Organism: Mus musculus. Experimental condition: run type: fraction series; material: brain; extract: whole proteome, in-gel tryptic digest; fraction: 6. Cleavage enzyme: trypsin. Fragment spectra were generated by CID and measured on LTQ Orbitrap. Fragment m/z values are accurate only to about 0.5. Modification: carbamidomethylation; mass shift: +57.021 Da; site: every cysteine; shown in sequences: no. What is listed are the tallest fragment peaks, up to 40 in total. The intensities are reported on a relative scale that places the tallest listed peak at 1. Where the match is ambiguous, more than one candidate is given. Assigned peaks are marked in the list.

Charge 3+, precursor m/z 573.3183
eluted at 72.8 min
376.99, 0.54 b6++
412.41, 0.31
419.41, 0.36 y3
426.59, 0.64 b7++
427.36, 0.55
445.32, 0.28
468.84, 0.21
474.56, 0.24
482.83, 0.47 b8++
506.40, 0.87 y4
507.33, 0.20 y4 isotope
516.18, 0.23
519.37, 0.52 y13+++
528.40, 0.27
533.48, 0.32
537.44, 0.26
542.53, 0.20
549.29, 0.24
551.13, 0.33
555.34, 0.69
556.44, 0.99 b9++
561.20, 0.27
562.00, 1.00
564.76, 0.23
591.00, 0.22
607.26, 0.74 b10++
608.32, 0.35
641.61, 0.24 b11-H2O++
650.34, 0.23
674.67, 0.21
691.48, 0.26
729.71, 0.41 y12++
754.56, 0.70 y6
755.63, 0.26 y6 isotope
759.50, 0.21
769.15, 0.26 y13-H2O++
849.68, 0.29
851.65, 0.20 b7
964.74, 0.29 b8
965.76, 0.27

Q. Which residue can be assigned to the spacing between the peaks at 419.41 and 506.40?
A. The step is 86.99; serine (S) has residue mass 87.03 and matches it.

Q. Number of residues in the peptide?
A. Number of residues: 14.

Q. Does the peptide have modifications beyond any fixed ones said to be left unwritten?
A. Negative.

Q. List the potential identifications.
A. {"YPQLHIVLFTSFPR": 0.99}